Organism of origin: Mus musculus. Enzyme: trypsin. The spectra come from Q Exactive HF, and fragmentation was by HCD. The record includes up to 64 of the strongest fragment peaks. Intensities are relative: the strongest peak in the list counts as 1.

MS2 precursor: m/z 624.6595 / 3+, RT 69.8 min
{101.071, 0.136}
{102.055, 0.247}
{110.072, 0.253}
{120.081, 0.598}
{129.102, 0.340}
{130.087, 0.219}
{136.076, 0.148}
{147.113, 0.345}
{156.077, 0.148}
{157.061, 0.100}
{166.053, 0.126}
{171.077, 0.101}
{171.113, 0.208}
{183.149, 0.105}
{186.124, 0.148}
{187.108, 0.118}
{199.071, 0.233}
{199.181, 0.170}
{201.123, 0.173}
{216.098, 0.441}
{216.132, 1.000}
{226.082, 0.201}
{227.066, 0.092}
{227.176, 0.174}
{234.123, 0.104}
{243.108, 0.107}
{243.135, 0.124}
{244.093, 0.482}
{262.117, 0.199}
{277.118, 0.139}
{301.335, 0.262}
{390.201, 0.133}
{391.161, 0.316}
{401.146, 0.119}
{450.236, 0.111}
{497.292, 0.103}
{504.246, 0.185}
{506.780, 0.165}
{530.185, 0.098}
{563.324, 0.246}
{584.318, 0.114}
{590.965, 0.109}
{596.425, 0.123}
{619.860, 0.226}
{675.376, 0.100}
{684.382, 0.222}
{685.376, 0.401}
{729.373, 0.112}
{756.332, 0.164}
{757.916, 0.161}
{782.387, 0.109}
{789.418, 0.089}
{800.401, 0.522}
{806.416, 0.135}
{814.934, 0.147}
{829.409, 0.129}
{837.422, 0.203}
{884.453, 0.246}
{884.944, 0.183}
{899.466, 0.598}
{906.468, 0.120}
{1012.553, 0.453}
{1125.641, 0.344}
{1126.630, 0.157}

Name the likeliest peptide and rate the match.
NENFEIIIVDTSGRHK (99%)

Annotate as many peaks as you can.
120.081 immonium F, 899.466 y8, 800.401 y7, 244.093 b2, 1012.553 y9, 216.098 a2, 685.376 y6, 147.113 y1, 1125.641 y10, 129.102 y1-H2O, 391.161 internal-ENF, 110.072 immonium H, 102.055 immonium E, 563.324 y10^2+, 619.860 y11^2+, 684.382 y12^2+, 130.087 y1-NH3, 226.082 b2-H2O, 262.117 internal-NF, 504.246 internal-NFEI, 227.176 internal-II, 199.181 internal-II-CO, 506.780 y9^2+, 757.916 y13^2+, 814.934 y14^2+, 277.118 internal-FE, 806.416 y14-NH3^2+, 390.201 internal-FEI, 243.135 internal-EI, 584.318 y5, 450.236 y8^2+, 782.387 y7-H2O, 234.123 internal-NF-CO, 497.292 y4, 675.376 y12-H2O^2+, 227.066 b2-NH3

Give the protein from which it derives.
Signal recognition particle subunit SRP54 (Srp54, P14576), residues 181 to 196; number of other genes with the same peptide: 1.

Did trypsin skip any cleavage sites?
1 left uncut: after R14.

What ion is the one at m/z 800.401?
The ion at m/z 800.401 is y7, corresponding to the last 7 residues (DTSGRHK), charge 1+.

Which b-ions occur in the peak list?
b2.